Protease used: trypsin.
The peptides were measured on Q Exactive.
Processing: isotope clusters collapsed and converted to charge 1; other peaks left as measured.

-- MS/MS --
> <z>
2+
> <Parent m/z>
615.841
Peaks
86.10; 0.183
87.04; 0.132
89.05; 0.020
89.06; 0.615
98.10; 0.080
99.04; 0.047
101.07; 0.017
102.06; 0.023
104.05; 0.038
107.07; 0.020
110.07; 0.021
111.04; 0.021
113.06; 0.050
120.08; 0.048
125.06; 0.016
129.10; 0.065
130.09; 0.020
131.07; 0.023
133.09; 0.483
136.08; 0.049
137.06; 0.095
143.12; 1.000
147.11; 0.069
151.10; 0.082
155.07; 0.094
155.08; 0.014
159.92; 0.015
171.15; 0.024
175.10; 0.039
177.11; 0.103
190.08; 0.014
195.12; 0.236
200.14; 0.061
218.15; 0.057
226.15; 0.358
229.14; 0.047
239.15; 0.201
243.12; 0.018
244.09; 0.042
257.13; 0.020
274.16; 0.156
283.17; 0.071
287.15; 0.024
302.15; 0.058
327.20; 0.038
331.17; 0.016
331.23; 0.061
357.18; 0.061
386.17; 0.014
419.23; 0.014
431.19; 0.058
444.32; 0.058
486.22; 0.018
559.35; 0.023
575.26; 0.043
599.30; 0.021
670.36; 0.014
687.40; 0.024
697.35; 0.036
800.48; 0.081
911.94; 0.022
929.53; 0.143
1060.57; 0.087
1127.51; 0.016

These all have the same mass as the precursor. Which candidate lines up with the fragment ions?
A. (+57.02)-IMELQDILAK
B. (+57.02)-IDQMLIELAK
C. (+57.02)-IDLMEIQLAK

The peptide is (+57.02)-IMELQDILAK (A).

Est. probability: 0.90
Fragment ions: 86.10 -> imm L/I | 101.07 -> imm Q | 102.06 -> imm E | 104.05 -> imm M | 129.10 -> y1-H2O | 130.09 -> y1-NH3 | 143.12 -> a1 | 147.11 -> y1 | 200.14 -> y2-H2O | 218.15 -> y2 | 274.16 -> a2 | 302.15 -> b2 | 331.23 -> y3 | 357.18 -> internal-LQD | 431.19 -> b3 | 444.32 -> y4 | 486.22 -> internal-ELQD | 559.35 -> y5 | 687.40 -> y6 | 800.48 -> y7 | 929.53 -> y8 | 1060.57 -> y9